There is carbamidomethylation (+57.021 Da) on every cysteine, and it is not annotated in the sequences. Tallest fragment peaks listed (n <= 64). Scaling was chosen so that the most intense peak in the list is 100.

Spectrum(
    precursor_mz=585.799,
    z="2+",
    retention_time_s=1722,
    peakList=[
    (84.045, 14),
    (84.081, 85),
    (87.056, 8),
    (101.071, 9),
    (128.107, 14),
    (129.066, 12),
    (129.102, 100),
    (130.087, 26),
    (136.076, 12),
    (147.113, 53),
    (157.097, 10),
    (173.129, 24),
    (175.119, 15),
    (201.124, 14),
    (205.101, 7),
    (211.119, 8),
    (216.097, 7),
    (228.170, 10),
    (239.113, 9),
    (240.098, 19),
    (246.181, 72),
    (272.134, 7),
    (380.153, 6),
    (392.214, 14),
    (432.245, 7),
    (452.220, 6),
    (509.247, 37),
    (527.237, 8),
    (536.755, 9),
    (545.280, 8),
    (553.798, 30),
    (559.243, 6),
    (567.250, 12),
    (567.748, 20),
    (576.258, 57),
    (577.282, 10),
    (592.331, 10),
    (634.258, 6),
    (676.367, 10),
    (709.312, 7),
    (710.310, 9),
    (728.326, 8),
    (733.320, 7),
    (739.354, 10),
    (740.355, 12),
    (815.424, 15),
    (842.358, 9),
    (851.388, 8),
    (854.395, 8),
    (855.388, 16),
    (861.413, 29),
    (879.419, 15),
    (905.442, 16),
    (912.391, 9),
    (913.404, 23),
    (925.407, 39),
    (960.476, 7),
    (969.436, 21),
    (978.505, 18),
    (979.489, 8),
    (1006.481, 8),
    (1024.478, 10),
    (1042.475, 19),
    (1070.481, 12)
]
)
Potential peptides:
  KYNSM[+15.9949]VADVK [0.90]
PTMs: oxidation on M5
Intensity explained: 46%
Residues the ladder does not order: K1-Y2, N3-V6, A7-D8
Interpreted peaks: 84.081 immonium K-NH3; 87.056 immonium N; 129.102 y1-H2O; 130.087 y1-NH3; 136.076 immonium Y; 147.113 y1; 228.170 y2-H2O; 246.181 y2; 432.245 y4; 553.798 prec-CH4SO^2+; 577.282 prec-NH3^2+; 815.424 y8-CH4SO; 861.413 y8-H2O; 879.419 y8; 925.407 b8; 960.476 b9-CH4SO; 1024.478 b9

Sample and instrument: Sample origin: Segatella baroniae B14. Conditions of this sample: strain: B14; material: cells; medium: M2-B. The proteins were cleaved with trypsin. The spectra come from Q Exactive HF, and fragmentation was by HCD.